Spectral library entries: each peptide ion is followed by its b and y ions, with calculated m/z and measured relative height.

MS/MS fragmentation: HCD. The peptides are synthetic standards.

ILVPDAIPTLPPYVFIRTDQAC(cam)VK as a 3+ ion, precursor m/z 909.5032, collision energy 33
136.075 7 "Imm-Y"
147.113 9 "y1"
227.175 87 "b2"
246.181 6 "y2"
326.244 6 "b3"
406.212 8 "y3"
423.297 2 "b4"
477.249 4 "y4"
605.308 10 "y5"
609.361 5 "b6"
750.387 2 "y12^2+"
798.914 15 "y13^2+"
847.440 100 "y14^2+"
903.982 10 "y15^2+"
977.483 4 "y8"
1003.032 35 "y17^2+"
1090.567 11 "y9"
1237.636 9 "y10"
1336.704 3 "y11"
1499.767 3 "y12"
1596.820 11 "y13"
1693.873 28 "y14"

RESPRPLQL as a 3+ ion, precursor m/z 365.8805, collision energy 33
132.102 64 "y1"
286.151 18 "b2"
313.672 100 "b5^2+"
362.198 58 "b6^2+"
373.183 19 "b3"
405.745 20 "y7^2+"
418.741 98 "b7^2+"
470.236 4 "b4"
482.770 20 "b8^2+"

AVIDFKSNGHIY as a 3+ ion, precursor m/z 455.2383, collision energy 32
171.113 90 "b2"
182.081 34 "y1"
295.165 48 "y2"
409.711 41 "y7^2+"
432.224 19 "y3"
483.246 74 "y8^2+"
489.246 12 "y4"
540.759 58 "y9^2+"
597.301 36 "y10^2+"
603.289 14 "y5"
690.321 100 "y6"
818.416 51 "y7"
965.484 25 "y8"
1080.511 27 "y9"

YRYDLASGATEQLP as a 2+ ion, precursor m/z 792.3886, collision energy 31
116.071 88 "y1"
229.155 33 "y2"
320.172 5 "b2"
463.722 9 "b8^2+"
499.241 15 "b9^2+"
549.764 26 "b10^2+"
598.262 26 "b4"
614.286 17 "b11^2+"
678.315 20 "b12^2+"
711.346 23 "b5"
734.857 30 "b13^2+"
782.383 43 "b6"
869.415 31 "b7"
926.437 23 "b8"
997.474 72 "b9"
1098.521 42 "b10"
1227.564 71 "b11"
1355.623 100 "b12"
1468.707 34 "b13"

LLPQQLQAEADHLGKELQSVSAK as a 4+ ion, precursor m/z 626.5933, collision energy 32
147.113 26 "y1"
227.175 59 "b2"
432.914 12 "y12^3+"
491.282 19 "y5"
580.338 23 "y11^2+"
580.345 23 "b5"
648.867 27 "y12^2+"
706.381 28 "y13^2+"
732.425 33 "y7"
741.899 16 "y14^2+"
759.733 100 "y21^3+"
806.420 20 "y15^2+"
841.939 62 "y16^2+"
861.468 17 "y8"
905.968 22 "y17^2+"
962.510 27 "y18^2+"
1026.540 30 "y19^2+"

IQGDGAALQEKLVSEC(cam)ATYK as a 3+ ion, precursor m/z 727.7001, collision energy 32
147.113 15 "y1"
242.150 59 "b2"
299.171 7 "b3"
310.176 33 "y2"
411.224 21 "y3"
414.198 5 "b4"
482.261 15 "y4"
542.257 1 "b6"
556.291 1 "b11^2+"
599.810 5 "y10^2+"
613.294 8 "b7"
642.292 24 "y5"
664.332 4 "y11^2+"
726.378 2 "b8"
771.334 12 "y6"
784.903 21 "y13^2+"
820.422 22 "y14^2+"
855.940 7 "y15^2+"
858.366 66 "y7"
884.451 28 "y16^2+"
941.964 9 "y17^2+"
957.435 45 "y8"
970.475 100 "y18^2+"
1017.994 3 "b19^2+"
1034.504 9 "y19^2+"
1070.519 38 "y9"
1198.614 20 "y10"
1327.656 21 "y11"
1455.715 15 "y12"
1568.799 7 "y13"
1639.836 3 "y14"

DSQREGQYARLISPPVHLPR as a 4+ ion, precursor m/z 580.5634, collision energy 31
175.119 8 "y1"
203.066 2 "b2"
261.661 97 "y4^2+"
272.172 33 "y2"
311.195 1 "y5^2+"
337.149 1 "b6^2+"
359.722 7 "y6^2+"
385.256 53 "y3"
397.855 1 "b10^3+"
401.178 4 "b7^2+"
408.248 33 "y7^2+"
435.550 3 "b11^3+"
451.764 3 "y8^2+"
473.244 2 "b12^3+"
482.710 2 "b8^2+"
487.226 1 "b4"
502.255 16 "b13^3+"
506.968 1 "y13^3+"
508.306 1 "y9^2+"
522.315 100 "y4"
534.606 4 "b14^3+"
564.848 1 "y10^2+"
566.957 1 "b15^3+"
568.662 3 "y15^3+"
596.279 4 "b10^2+"
611.676 2 "y16^3+"
616.269 2 "b5"
621.383 20 "y5"
645.666 11 "b17^3+"
652.821 6 "b11^2+"
673.290 1 "b6"
683.361 2 "b18^3+"
706.396 1 "y18^3+"
709.363 8 "b12^2+"
718.436 22 "y6"
752.879 98 "b13^2+"
801.349 2 "b7"
815.489 2 "y7"
849.932 1 "b15^2+"
899.466 40 "b16^2+"
902.521 1 "y8"

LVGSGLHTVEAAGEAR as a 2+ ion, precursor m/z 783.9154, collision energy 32
175.119 15 "y1"
213.160 15 "b2"
246.156 46 "y2"
270.181 7 "b3"
357.213 2 "b4"
375.199 2 "y3"
414.235 9 "b5"
432.220 12 "y4"
452.230 9 "y9^2+"
503.257 15 "y5"
520.760 46 "y10^2+"
527.319 7 "b6"
568.309 5 "b12^2+"
574.294 30 "y6"
577.302 6 "y11^2+"
596.820 6 "b13^2+"
605.812 12 "y12^2+"
649.328 19 "y13^2+"
664.378 24 "b7"
677.839 78 "y14^2+"
703.337 44 "y7"
727.373 32 "y15^2+"
765.425 16 "b8"
802.405 55 "y8"
864.494 8 "b9"
903.453 100 "y9"
993.536 8 "b10"
1040.512 81 "y10"
1064.573 6 "b11"
1135.611 5 "b12"
1153.596 8 "y11"
1192.632 2 "b13"
1210.617 13 "y12"
1297.650 4 "y13"
1321.675 8 "b14"
1354.671 33 "y14"
1392.712 3 "b15"

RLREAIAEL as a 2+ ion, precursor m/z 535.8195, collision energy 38
132.102 46 "y1"
261.145 5 "y2"
270.192 4 "b2"
278.172 45 "b4^2+"
313.690 47 "b5^2+"
332.182 5 "y3"
370.232 37 "b6^2+"
405.751 49 "b7^2+"
426.294 10 "b3"
470.272 100 "b8^2+"
626.373 8 "b5"
739.457 7 "b6"
801.446 15 "y7"
810.494 7 "b7"
914.531 17 "y8"
939.537 6 "b8"